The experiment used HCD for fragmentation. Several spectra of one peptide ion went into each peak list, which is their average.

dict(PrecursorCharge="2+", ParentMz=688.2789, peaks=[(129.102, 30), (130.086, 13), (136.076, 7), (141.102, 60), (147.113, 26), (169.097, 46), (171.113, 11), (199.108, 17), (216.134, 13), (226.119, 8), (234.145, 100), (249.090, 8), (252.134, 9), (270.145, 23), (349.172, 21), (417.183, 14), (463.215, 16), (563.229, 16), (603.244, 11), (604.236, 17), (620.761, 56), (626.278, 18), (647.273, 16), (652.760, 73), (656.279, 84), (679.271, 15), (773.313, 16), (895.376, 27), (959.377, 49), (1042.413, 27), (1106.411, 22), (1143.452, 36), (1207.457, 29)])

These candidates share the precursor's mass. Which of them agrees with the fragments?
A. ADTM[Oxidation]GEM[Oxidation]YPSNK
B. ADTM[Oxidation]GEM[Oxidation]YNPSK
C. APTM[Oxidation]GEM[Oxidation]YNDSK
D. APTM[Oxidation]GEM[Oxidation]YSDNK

Best fit: C
The b and y ion matches total 2 for A, 3 for B, 15 for C and 13 for D.

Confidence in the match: 99%
Ion assignments: 234.145 is y2, 656.279 is precursor-CH4SO++, 652.760 is y11++, 141.102 is a2, 620.761 is y11-CH4SO++, 959.377 is y8, 169.097 is b2, 1143.452 is y10-CH4SO, 129.102 is y1-H2O, 1207.457 is y10, 895.376 is y8-CH4SO, 1042.413 is y9-CH4SO, 147.113 is y1, 270.145 is b3, 1106.411 is y9, 349.172 is y3, 626.278 is y5, 604.236 is y10++, 199.108 is int. PT, 463.215 is y4, 773.313 is y6, 679.271 is precursor-H2O++, 417.183 is b4, 216.134 is y2-H2O, 130.086 is y1-NH3, 171.113 is int. PT-CO, 603.244 is b6, 252.134 is b3-H2O, 249.090 is int. TM[Oxidation], 136.076 is imm. Y